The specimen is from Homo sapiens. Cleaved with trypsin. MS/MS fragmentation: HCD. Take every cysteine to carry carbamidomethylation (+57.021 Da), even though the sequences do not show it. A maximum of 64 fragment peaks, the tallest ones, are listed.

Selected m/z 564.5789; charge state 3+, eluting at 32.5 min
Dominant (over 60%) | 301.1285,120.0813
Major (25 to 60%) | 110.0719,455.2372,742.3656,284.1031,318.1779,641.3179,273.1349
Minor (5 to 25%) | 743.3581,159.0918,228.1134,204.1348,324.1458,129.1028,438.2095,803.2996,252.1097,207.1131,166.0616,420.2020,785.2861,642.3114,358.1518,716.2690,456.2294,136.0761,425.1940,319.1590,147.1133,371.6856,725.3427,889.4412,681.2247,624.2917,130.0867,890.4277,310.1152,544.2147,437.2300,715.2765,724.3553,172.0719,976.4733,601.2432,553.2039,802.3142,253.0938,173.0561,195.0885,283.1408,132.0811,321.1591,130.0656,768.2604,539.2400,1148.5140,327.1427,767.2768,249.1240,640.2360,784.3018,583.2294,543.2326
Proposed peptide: YHGN(+0.98)AGDSFTWHNGK (99%)
Modified residues: deamidation on N4
Chemical formula: C75H98N22O24
Share of listed intensity explained: 74%
Cleavages seen: 12 of 14
Precursor neutral mass: 1690.715 Da
Order not shown by the fragments: Y1-H2, N4-A5
Fragment annotation: 110.0719 is H immonium, 120.0813 is F immonium, 129.1028 is y1-18, 130.0867 is y1-17, 136.0761 is Y immonium, 147.1133 is y1, 159.0918 is W immonium, 172.0719 is int NG, 173.0561 is int GN(+0.98), 195.0885 is int HG, 204.1348 is y2, 249.1240 is int FT, 252.1097 is int HN, 273.1349 is a2, 301.1285 is b2, 310.1152 is int HGN(+0.98), 318.1779 is y3, 321.1591 is y5^2+, 324.1458 is int WH, 358.1518 is b3, 371.6856 is y6^2+, 425.1940 is int TWH, 437.2300 is y4-18, 438.2095 is y4-17, 455.2372 is y4, 539.2400 is int TWHN, 544.2147 is b5, 583.2294 is b6-18, 601.2432 is b6, 624.2917 is y5-17, 641.3179 is y5, 716.2690 is b7, 724.3553 is y6-18, 725.3427 is y6-17, 742.3656 is y6, 785.2861 is b8-18, 803.2996 is b8, 889.4412 is y7, 976.4733 is y8, 1148.5140 is y10